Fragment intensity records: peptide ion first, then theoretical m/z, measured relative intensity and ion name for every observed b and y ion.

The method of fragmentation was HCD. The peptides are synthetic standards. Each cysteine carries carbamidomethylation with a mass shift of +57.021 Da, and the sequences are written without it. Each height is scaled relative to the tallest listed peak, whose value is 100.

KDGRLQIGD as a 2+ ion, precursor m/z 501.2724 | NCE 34
134.045 | 34 (y1)
191.066 | 43 (y2)
244.129 | 10 (b2)
285.672 | 6 (b5²⁺)
301.151 | 2 (b3)
304.150 | 18 (y3)
349.701 | 49 (b6²⁺)
406.243 | 46 (b7²⁺)
432.209 | 2 (y4)
434.754 | 21 (b8²⁺)
457.252 | 7 (b4)
545.293 | 1 (y5)
698.394 | 32 (b6)
701.394 | 1 (y6)
758.416 | 44 (y7)
811.478 | 5 (b7)
868.500 | 2 (b8)
873.442 | 100 (y8)

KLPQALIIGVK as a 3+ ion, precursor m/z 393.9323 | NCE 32
147.113 | 100 (y1)
234.152 | 12 (b4²⁺)
242.186 | 20 (b2)
246.181 | 17 (y2)
303.203 | 65 (y3)
416.287 | 66 (y4)
467.298 | 13 (b4)
529.371 | 47 (y5)
538.335 | 31 (b5)
642.455 | 16 (y6)
651.419 | 9 (b6)
713.492 | 9 (y7)
764.503 | 9 (b7)

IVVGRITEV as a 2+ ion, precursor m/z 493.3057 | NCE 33
118.086 | 3 (y1)
213.160 | 20 (b2)
247.129 | 1 (y2)
312.228 | 1 (b3)
348.177 | 1 (y3)
387.229 | 1 (y7²⁺)
461.261 | 1 (y4)
525.351 | 2 (b5)
617.362 | 1 (y5)
674.383 | 27 (y6)
739.482 | 2 (b7)
773.452 | 100 (y7)
868.525 | 3 (b8)
872.520 | 17 (y8)

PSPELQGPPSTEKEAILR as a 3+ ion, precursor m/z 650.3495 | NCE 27
175.119 | 3 (y1)
185.092 | 24 (b2)
282.145 | 1 (b3)
301.187 | 4 (y5²⁺)
411.187 | 4 (b4)
472.324 | 2 (y4)
524.271 | 7 (b5)
601.367 | 3 (y5)
620.848 | 11 (y11²⁺)
649.359 | 30 (y12²⁺)
652.330 | 6 (b6)
709.352 | 4 (b7)
713.388 | 13 (y13²⁺)
729.462 | 2 (y6)
769.930 | 15 (y14²⁺)
834.452 | 9 (y15²⁺)
882.978 | 100 (y16²⁺)
926.494 | 6 (y17²⁺)
1143.637 | 2 (y10)
1240.690 | 2 (y11)
1297.711 | 2 (y12)

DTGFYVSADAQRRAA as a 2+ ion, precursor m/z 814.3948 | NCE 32
217.082 | 2 (b2)
274.103 | 8 (b3)
317.193 | 3 (y3)
394.212 | 1 (y7²⁺)
421.172 | 11 (b4)
429.731 | 1 (y8²⁺)
473.247 | 2 (y9²⁺)
522.781 | 3 (y10²⁺)
584.235 | 8 (b5)
601.353 | 1 (y5)
604.313 | 5 (y11²⁺)
672.390 | 22 (y6)
677.847 | 3 (y12²⁺)
683.304 | 4 (b6)
706.357 | 7 (y13²⁺)
734.352 | 7 (b13²⁺)
756.881 | 100 (y14²⁺)
769.871 | 3 (b14²⁺)
787.417 | 2 (y7)
858.454 | 1 (y8)
945.486 | 5 (y9)
956.400 | 2 (b9)
1044.554 | 3 (y10)
1207.618 | 2 (y11)
1311.596 | 1 (b12)

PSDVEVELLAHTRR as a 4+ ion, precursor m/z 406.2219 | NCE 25
175.119 | 5 (y1)
185.092 | 2 (b2)
251.821 | 2 (y6³⁺)
285.167 | 4 (y4²⁺)
289.515 | 3 (y7³⁺)
300.119 | 18 (b3)
320.686 | 21 (y5²⁺)
365.552 | 4 (y9³⁺)
377.228 | 47 (y6²⁺)
399.187 | 27 (b4)
432.268 | 1 (y3)
433.770 | 91 (y7²⁺)
498.291 | 100 (y8²⁺)
528.230 | 48 (b5)
547.825 | 27 (y9²⁺)
612.346 | 1 (y10²⁺)
627.298 | 13 (b6)
640.364 | 1 (y5)
661.881 | 1 (y11²⁺)
756.341 | 6 (b7)

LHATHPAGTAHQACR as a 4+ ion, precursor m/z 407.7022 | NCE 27
175.119 | 10 (y1)
251.150 | 33 (b2)
280.651 | 8 (b5²⁺)
322.187 | 7 (b3)
335.150 | 6 (y2)
336.156 | 15 (y5²⁺)
356.838 | 100 (y10³⁺)
402.525 | 26 (y11³⁺)
406.187 | 31 (y3)
408.207 | 7 (b12³⁺)
423.235 | 7 (b4)
443.730 | 10 (b9²⁺)
450.709 | 41 (y8²⁺)
459.886 | 44 (y13³⁺)
479.249 | 7 (b10²⁺)
486.227 | 55 (y9²⁺)
505.573 | 25 (y14³⁺)
534.245 | 57 (y4)
534.754 | 90 (y10²⁺)
560.294 | 11 (b5)
671.304 | 12 (y5)
689.326 | 7 (y13²⁺)
742.341 | 8 (y6)
900.410 | 10 (y8)
957.490 | 6 (b10)